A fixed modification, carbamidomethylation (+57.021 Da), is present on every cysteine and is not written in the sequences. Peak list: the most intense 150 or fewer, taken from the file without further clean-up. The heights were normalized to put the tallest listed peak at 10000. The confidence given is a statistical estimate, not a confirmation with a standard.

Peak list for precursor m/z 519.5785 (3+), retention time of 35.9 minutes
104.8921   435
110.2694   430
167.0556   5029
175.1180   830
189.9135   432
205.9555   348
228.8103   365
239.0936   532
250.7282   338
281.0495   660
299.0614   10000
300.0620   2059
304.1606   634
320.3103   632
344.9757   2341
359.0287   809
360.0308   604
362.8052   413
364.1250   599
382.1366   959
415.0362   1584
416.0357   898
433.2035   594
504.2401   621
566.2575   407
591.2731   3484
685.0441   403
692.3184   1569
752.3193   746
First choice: EDHIAGEITSAEER [very high, 99%]
Formula: C63H101N19O27; Mass error: +1.4 ppm; Intensity explained: 27%; Measured neutral mass: 1555.714 Da; Residues whose order the peaks leave open: E1-H3, I4-A5, G6-E7
Ions assigned: 175.1180 -> y1 | 304.1606 -> y2 | 433.2035 -> y3 | 504.2401 -> y4 | 591.2731 -> y5 | 692.3184 -> y6 | 382.1366 -> b3 | 566.2575 -> b5 | 752.3193 -> b7 | 364.1250 -> b3-H2O

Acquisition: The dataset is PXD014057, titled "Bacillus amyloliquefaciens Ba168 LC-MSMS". Sample species: Bacillus amyloliquefaciens. Sample conditions: strain: Ba168 (CGMCC 6462); material: culture supernatant proteins; medium: inorganic nitrogen medium (glucose, ammonium sulfate); time: 72 h; extract: ammonium sulfate precipitate, tryptic digest. For digestion, trypsin was used. Run on Q Exactive.